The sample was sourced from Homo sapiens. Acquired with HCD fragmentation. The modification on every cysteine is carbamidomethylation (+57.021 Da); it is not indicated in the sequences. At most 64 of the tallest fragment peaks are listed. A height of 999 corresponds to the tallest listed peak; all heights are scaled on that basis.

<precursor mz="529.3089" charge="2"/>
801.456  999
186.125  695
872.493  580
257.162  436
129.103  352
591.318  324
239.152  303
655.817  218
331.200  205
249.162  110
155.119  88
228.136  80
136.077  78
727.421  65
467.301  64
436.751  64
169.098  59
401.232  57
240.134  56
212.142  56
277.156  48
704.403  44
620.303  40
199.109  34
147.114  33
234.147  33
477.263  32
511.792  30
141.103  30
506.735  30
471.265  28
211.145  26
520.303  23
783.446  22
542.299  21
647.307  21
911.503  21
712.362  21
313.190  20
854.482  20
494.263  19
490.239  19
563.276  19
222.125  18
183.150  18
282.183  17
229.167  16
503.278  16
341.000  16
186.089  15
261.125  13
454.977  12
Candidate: GKAPLPYPSK
Est. probability: 99%
PTMs: none | Calculated monoisotopic mass: 1056.5968 Da | Matched intensity: 83% | Bond coverage: 8 of 9 | Protein match: Break repair meiotic recombinase recruitment factor 1 (BRME1, Q0VDD7) | Protein's organism: Homo sapiens | Observed mass: 1056.603 Da | Stretches of unproven order: G1-K2
Peak annotations: 129.103 (y1-H2O), 136.077 (imm(Y)), 147.114 (y1), 169.098 (b2-NH3), 183.150 (internal PL-CO), 186.125 (b2), 211.145 (internal PL), 229.167 (a3), 234.147 (y2), 239.152 (b3-H2O), 240.134 (b3-NH3), 257.162 (b3), 261.125 (internal PY), 282.183 (internal APL), 313.190 (y3-H2O), 331.200 (y3), 401.232 (y7^2), 436.751 (y8^2), 467.301 (b5), 471.265 (internal PLPY), 494.263 (y4), 520.303 (p-H2O^2), 591.318 (y5), 704.403 (y6), 727.421 (b7), 783.446 (y7-H2O), 801.456 (y7), 854.482 (y8-H2O), 872.493 (y8), 911.503 (b9)